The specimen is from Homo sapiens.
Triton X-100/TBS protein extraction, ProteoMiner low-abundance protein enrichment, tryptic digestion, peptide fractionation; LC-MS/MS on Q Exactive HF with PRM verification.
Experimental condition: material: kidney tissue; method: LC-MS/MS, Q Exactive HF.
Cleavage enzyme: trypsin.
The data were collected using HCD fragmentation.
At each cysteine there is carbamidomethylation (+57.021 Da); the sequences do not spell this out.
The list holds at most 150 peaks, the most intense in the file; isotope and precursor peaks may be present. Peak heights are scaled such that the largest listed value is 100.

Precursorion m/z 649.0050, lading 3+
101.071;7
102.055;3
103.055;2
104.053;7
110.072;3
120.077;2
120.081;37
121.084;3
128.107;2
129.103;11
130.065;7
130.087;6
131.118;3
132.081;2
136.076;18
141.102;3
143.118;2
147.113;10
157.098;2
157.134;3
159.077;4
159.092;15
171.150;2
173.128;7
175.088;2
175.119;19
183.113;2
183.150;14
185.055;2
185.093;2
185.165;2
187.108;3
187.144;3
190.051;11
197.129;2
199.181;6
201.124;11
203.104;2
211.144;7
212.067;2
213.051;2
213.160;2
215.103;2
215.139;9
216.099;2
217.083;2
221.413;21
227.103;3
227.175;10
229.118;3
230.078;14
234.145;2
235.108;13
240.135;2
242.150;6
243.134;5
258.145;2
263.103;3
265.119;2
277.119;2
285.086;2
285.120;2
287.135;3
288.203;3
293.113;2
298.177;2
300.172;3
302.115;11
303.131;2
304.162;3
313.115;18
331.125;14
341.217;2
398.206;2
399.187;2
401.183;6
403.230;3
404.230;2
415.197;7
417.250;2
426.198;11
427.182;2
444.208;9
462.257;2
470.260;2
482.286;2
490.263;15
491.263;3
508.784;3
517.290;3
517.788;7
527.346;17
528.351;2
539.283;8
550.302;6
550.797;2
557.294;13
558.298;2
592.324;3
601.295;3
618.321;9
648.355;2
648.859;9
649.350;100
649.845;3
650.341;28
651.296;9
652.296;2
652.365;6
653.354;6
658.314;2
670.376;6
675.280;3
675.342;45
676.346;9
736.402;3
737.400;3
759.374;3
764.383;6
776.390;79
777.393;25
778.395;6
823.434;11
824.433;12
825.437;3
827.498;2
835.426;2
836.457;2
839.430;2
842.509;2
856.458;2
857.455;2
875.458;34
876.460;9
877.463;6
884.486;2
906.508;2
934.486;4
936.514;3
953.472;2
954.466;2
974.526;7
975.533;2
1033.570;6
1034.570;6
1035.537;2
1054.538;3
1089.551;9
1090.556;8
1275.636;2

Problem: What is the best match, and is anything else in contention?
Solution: DNTLLLWDVVTGQSVER
Confidence in the match: 99%

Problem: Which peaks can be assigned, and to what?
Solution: 101.07 [imm Q], 102.06 [imm E], 159.08 [TG internal], 159.09 [imm W], 173.13 [VT-CO internal], 175.12 [y1], 183.11 [VT-H2O internal], 187.11 [SV internal], 187.14 [TL-CO internal], 197.13 [TL-H2O internal], 199.18 [LL-CO internal], 201.12 [VT internal], 212.07 [b2-H2O], 213.05 [b2-NH3], 215.10 [DV internal], 215.14 [TL internal], 216.10 [NT internal], 227.18 [LL internal], 229.12 [VE internal], 230.08 [b2], 240.14 [VTG-H2O internal], 258.15 [VTG internal], 287.14 [y2-NH3], 300.17 [LW internal], 302.12 [WD internal], 303.13 [a3], 304.16 [y2], 313.12 [b3-H2O], 331.13 [b3], 401.18 [WDV internal], 403.23 [y3], 415.20 [LWD internal], 426.20 [b4-H2O], 427.18 [b4-NH3], 444.21 [b4], 490.26 [y4], 491.26 [y4 iso1], 539.28 [b5-H2O], 557.29 [b5], 558.30 [b5 iso1], 601.30 [y5-NH3], 618.32 [y5], 652.37 [b6-H2O], 653.35 [b6-NH3], 658.31 [y6-NH3], 670.38 [b6], 675.34 [y6], 676.35 [y6 iso1], 776.39 [y7], 777.39 [y7 iso1], 778.40 [y7 iso2], 839.43 [b7-NH3], 856.46 [b7], 857.46 [y8-H2O], 875.46 [y8], 876.46 [y8 iso1], 877.46 [y8 iso2], 953.47 [b8-H2O], 974.53 [y9], 975.53 [y9 iso1], 1089.55 [y10], 1090.56 [y10 iso1], 1275.64 [y11]

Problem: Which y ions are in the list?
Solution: y1, y2, y3, y4, y5, y6, y7, y8, y9, y10 and y11.

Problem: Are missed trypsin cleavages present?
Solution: There are none.